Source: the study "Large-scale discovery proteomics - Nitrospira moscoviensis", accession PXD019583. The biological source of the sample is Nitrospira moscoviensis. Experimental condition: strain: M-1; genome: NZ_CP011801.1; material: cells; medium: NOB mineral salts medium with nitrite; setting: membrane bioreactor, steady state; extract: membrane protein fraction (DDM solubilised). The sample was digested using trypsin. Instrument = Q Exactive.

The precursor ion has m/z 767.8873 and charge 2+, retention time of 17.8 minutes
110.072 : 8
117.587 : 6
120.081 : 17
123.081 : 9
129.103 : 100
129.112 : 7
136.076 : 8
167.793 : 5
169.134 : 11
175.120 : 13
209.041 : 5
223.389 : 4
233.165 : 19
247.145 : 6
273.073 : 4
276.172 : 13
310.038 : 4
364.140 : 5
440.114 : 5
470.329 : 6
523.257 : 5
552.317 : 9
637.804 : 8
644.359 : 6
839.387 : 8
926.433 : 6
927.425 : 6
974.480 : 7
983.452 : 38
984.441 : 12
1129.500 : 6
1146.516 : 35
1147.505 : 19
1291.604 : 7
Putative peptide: LFKYGSGTGTNFSR (confident, 99%)
Mass error: +1.6 ppm; Share of listed intensity explained: 45%; Bonds covered: 7 of 13; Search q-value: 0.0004; Species: Nitrospira moscoviensis; Order taken from the database: L1-F2, G7-T10, N11-S13
Ion assignments: 120.081: imm F | 129.112: imm R | 136.076: imm Y | 175.120: y_1 | 233.165: a_2 | 276.172: internal-FK | 523.257: y_4 | 552.317: b_4 | 637.804: y_12^2 | 839.387: y_8 | 926.433: y_9 | 983.452: y_10 | 1129.500: y_11-17 | 1146.516: y_11